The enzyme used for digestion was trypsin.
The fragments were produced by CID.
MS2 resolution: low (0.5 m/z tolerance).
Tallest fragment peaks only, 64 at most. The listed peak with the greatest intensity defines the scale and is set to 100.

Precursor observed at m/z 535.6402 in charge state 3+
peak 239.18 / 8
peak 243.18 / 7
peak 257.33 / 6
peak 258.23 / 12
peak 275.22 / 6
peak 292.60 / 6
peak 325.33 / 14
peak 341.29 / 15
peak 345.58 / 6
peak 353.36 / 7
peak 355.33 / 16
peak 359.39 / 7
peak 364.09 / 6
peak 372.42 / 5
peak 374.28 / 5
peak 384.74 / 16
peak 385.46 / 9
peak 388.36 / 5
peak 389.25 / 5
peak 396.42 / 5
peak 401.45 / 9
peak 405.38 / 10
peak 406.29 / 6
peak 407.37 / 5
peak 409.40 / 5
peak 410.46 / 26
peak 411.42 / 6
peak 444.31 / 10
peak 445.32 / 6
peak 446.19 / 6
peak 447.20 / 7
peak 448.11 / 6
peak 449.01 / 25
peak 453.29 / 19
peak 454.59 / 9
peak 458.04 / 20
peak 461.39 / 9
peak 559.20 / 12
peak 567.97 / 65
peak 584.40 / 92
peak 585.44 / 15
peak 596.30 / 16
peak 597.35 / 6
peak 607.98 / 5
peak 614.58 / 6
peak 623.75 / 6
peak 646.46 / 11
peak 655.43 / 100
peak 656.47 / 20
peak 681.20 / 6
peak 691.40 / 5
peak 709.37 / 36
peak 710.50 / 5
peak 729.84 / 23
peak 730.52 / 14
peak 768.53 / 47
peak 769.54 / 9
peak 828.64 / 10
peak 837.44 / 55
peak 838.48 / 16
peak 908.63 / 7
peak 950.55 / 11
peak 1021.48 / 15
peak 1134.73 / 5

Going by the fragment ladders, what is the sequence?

The precursor sits at m/z 535.6402 with charge 3+, so the neutral mass is 1603.899 Da.

From a start of water plus a proton (19.018), the y ions read from the C-terminal end:
y2 275.22: +256.20 = tentatively K/Q + K/Q
y3 374.28: +99.06 = V
y5 584.40: +210.12 = maybe L/I + P; order not shown
y6 655.43: +71.03 = A
y7 768.53: +113.10 = L/I
Final y -> MH+: 836.38 = a gap that this step does not resolve

b fragments, read from the N-terminus, starting with one proton (1.007):
b2 239.18: +238.17 = maybe H + T; order not shown
b? 596.30: +357.12 = a gap that this step does not resolve
b? 709.37: +113.07 = L/I
b? 837.44: +128.07 = K/Q
b? 950.55: +113.11 = L/I
b? 1021.48: +70.93 = A
b? 1134.73: +113.25 = L/I

Given the precursor mass, the b ion at 1134.73 and the y ion at 374.28 break bonds that are 96.90 apart: P

From these steps alone: (238.17 Da)(357.12 Da)L(K/Q)LALPV(256.20 Da). Mass does not tell L from I, so L stands for either.

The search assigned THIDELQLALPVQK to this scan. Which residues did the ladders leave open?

Gap 238.17 -> TH (238.107)
Gap 357.12 -> IDE (357.154)
Gap 256.20 -> QK (256.154)
Whole peptide: calculated 1603.893 Da, measured 1603.899.

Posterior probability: 99%
Ions assigned:
239.18  b2
258.23  y2-NH3
275.22  y2
355.33  b6²⁺
374.28  y3
384.74  y7²⁺
410.46  b7-H2O²⁺
449.01  y8²⁺
453.29  y4-H2O
567.97  b10²⁺
584.40  y5
585.44  y5 M+1
596.30  b5
597.35  b5 M+1
655.43  y6
656.47  y6 M+1
691.40  b6-H2O
709.37  b6
710.50  b6 M+1
729.84  b13²⁺
768.53  y7
769.54  y7 M+1
837.44  b7
838.48  b7 M+1
950.55  b8
1021.48  b9
1134.73  b10